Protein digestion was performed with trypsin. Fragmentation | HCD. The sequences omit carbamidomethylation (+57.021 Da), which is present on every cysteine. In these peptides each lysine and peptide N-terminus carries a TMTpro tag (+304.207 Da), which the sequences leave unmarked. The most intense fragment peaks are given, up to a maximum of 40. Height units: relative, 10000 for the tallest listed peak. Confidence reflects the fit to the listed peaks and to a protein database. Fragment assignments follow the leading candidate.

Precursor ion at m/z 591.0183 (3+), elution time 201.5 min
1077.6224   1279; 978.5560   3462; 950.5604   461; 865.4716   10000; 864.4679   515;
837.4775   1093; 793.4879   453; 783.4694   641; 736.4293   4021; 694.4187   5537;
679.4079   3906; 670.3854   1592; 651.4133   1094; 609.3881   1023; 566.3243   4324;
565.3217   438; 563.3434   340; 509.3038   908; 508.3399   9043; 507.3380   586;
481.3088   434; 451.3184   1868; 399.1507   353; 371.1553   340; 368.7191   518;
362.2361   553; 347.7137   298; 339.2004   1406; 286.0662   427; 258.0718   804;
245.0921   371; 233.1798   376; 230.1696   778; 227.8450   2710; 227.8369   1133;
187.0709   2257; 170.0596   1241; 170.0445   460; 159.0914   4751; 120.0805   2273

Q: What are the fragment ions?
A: [(120.0805, "F immonium"), (159.0914, "W immonium"), (187.0709, "internal GE"), (339.2004, "y3-NH3^2"), (347.7137, "y3^2"), (362.2361, "b1"), (451.3184, "y1"), (481.3088, "a2"), (508.3399, "y2"), (509.3038, "b2"), (566.3243, "b3"), (651.4133, "a4"), (679.4079, "b4"), (694.4187, "y3"), (736.4293, "b5"), (793.4879, "y4"), (837.4775, "a6"), (865.4716, "b6"), (950.5604, "a7"), (978.5560, "b7"), (1077.6224, "b8")]

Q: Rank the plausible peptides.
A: GFGIGELVWGK
Reliability: firm, 99%

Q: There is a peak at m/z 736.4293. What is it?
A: m/z 736.4293 corresponds to b5, i.e. the first 5 residues (GFGIG), charge 1+.